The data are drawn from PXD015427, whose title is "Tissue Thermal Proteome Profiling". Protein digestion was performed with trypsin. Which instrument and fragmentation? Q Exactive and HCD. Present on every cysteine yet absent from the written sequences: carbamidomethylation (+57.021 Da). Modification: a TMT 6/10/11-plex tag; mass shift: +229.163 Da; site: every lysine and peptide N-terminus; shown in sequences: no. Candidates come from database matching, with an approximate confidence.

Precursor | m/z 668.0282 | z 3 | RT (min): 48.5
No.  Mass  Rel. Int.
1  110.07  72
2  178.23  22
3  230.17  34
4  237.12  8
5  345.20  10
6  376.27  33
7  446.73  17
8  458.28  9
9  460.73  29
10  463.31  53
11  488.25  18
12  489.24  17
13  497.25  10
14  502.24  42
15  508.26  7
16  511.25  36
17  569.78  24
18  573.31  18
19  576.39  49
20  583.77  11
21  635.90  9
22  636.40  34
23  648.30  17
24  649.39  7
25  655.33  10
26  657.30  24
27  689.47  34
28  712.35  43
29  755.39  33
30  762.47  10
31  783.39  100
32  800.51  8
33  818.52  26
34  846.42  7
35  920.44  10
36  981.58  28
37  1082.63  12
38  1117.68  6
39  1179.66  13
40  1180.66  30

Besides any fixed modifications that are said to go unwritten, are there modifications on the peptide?
No.

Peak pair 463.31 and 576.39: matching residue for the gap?
Observed 113.08, residue mass 113.08, matched to leucine or isoleucine (L/I).

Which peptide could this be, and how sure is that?
#1 DYFGAHTYELLSK [firm, 99%]

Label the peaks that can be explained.
110.07 -> Imm-H | 230.17 -> tag ion | 345.20 -> b_1 | 376.27 -> y_1 | 460.73 -> b_6^2 | 463.31 -> y_2 | 502.24 -> b_7-H2O^2 | 508.26 -> b_2 | 511.25 -> b_7^2 | 576.39 -> y_3 | 583.77 -> b_8-H2O^2 | 648.30 -> b_9-H2O^2 | 655.33 -> b_3 | 657.30 -> b_9^2 | 689.47 -> y_4 | 712.35 -> b_4 | 755.39 -> a_5 | 783.39 -> b_5 | 800.51 -> y_5-H2O | 818.52 -> y_5 | 920.44 -> b_6 | 981.58 -> y_6 | 1082.63 -> y_7

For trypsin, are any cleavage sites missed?
Zero.

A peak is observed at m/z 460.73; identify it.
m/z 460.73 is b_6^2: the first 6 residues (DYFGAH), charge 2+.

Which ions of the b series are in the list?
b1, b2, b3, b4, b5, b6, b7 and b9.

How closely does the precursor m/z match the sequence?
Theory gives m/z 668.0277; the error is then +0.7 ppm.